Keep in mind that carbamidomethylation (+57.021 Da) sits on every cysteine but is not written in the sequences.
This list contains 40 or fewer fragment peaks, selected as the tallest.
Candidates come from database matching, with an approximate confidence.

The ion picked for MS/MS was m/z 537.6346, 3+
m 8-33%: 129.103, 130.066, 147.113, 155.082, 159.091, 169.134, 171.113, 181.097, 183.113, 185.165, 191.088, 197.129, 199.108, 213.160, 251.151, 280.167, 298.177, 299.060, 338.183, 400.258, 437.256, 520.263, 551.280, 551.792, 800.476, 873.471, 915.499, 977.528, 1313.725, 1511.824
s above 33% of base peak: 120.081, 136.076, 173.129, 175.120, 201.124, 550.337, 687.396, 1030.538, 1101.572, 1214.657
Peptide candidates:
- VPTVIADDLHIVYR - 99%
Mods: none
Formula: C74H119N19O21
Backbone bonds with an ion: 13 of 13
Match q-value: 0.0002
Source protein: Teichoic acids export ATP-binding protein TagH (tagH1, A0ABY3YUQ0)
Location: 16-29
Precursor neutral mass: 1609.882 Da
Residues whose order the peaks leave open: none
Interpreted peaks: 136.076 [immonium Y], 169.134 [a(2)], 171.113 [internal PT-CO], 173.129 [internal TV-CO], 175.120 [y(1)], 181.097 [internal PT-H2O], 183.113 [internal TV-H2O], 185.165 [internal VI-CO], 197.129 [b(2)], 199.108 [internal PT], 201.124 [internal TV], 213.160 [internal VI], 251.151 [internal LH], 280.167 [b(3)-H2O], 298.177 [b(3)], 338.183 [y(2)], 437.256 [y(3)], 550.337 [y(4)], 687.396 [y(5)], 800.476 [y(6)], 915.499 [y(7)], 1030.538 [y(8)], 1101.572 [y(9)], 1214.657 [y(10)], 1313.725 [y(11)], 1511.824 [y(13)]

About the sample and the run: Species: Streptomyces rimosus subsp. rimosus. The digestion used trypsin. Measured on Q Exactive HF. Processing: isotope clusters collapsed and converted to charge 1; other peaks left as measured.